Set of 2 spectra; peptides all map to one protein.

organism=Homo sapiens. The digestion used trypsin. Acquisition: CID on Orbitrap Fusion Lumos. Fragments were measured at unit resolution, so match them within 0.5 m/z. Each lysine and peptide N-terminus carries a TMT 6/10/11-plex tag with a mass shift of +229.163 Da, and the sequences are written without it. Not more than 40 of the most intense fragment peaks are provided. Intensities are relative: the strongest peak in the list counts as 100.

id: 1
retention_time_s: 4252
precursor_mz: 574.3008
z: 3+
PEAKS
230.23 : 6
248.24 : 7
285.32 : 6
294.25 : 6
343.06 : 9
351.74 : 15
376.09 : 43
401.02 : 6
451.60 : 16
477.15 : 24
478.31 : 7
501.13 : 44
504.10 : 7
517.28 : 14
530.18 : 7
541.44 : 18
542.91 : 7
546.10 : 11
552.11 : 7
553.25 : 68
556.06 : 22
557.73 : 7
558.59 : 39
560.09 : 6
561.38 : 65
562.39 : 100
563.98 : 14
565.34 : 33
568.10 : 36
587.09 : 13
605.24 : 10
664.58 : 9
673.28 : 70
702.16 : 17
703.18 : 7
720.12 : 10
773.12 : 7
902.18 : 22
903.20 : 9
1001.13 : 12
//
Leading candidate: NGWGEEVDQTK [99%]
Matched peaks:
y1	376.09
b2	401.02
b6^2	451.60
y2	477.15
y2+i	478.31
b7^2	501.13
y7-H2O^2	530.18
b8^2	558.59
b3	587.09
y3	605.24
b10-H2O^2 or b10-NH3^2	664.58
b10^2	673.28
y4-H2O	702.16
y4	720.12
b5	773.12
b6	902.18
b6+i	903.20

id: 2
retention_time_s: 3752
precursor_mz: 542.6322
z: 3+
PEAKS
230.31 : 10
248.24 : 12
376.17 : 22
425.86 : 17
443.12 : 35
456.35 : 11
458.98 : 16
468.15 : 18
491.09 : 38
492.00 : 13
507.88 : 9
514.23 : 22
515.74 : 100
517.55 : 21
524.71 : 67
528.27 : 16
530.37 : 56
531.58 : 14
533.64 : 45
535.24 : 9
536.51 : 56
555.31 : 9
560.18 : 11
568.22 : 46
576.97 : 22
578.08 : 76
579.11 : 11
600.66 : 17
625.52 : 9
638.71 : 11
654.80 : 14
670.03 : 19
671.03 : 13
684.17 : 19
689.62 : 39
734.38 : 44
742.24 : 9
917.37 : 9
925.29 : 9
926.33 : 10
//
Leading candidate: M(+15.99)DLSVGSLSDK [99%]
Matched peaks:
y1	376.17
b7^2 or y7^2	468.15
y2	491.09
b8-H2O^2	515.74
b8^2	524.71
parent-H2O^3	536.51
y3-H2O	560.18
b9^2 or y9^2	568.22
y3	578.08
y3+i	579.11
y10^2 or b10^2	625.52
y7-NH3 or b7-H2O	917.37

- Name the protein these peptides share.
  Trinucleotide repeat-containing gene 6B protein (TNRC6B, Q9UPQ9).